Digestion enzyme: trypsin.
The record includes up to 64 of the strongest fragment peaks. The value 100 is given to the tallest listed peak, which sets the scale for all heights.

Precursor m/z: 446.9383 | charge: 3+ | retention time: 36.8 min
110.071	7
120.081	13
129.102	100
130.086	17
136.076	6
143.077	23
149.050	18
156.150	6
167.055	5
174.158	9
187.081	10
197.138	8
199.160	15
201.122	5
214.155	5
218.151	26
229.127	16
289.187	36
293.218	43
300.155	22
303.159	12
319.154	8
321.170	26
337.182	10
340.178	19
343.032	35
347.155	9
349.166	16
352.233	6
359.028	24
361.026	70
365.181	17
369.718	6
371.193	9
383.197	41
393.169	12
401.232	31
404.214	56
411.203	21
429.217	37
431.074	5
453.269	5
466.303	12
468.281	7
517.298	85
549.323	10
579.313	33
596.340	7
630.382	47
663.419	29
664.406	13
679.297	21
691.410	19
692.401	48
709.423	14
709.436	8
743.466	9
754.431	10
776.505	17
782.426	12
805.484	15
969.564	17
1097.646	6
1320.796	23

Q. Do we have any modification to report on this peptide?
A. No reportable modification.

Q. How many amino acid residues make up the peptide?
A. It has 12 residues.

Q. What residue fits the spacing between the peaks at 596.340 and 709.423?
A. It works out to 113.083, which fits leucine or isoleucine (L/I) (residue mass 113.084).

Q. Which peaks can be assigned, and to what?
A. 218.151 (y2), 289.187 (y3), 404.214 (y4), 517.298 (y5), 630.382 (y6), 743.466 (y7), 969.564 (y9), 1097.646 (y10), 596.340 (b5), 709.423 (b6), 129.102 (y1-H2O), 130.086 (y1-NH3), 201.122 (y2-NH3), 352.233 (b3-H2O), 579.313 (b5-NH3), 691.410 (b6-H2O), 692.401 (b6-NH3), 805.484 (b7-NH3), 214.155 (a2), 300.155 (internal-LDA), 371.193 (internal-LDAA), 453.269 (internal-PELL), 468.281 (internal-LKPE)

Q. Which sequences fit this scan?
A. QLKPELLLDAAK [confident, 99%]